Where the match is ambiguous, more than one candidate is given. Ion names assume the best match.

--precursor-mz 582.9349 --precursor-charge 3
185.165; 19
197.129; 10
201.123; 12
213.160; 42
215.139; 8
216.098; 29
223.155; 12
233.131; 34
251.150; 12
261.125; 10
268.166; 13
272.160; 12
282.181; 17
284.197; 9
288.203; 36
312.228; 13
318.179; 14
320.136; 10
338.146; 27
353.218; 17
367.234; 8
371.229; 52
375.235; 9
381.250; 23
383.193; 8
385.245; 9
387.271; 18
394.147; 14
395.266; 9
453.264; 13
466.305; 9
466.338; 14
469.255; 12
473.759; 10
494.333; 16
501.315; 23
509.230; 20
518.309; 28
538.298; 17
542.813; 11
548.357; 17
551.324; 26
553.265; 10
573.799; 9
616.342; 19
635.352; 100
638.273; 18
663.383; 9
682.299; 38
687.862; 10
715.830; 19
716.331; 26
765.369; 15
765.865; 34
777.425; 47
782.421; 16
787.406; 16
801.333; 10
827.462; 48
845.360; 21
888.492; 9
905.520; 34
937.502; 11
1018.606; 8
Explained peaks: 216.10 -> b2, 288.20 -> y2, 387.27 -> y3, 501.32 -> y4, 616.34 -> y5, 682.30 -> b6, 787.41 -> y7, 845.36 -> b7
Likeliest peptide: SQVTLEYDGNDNVLR with an aluminium ion in place of three protons (+23.958 Da) (unlocalised)
Estimated probability: 90%
Competing matches: none close

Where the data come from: Organism(s): Chlorobaculum tepidum TLS. Experimental condition: material: whole cell lysate; time: 40 hours post incubation. Enzyme: trypsin. Fragmentation mode: HCD.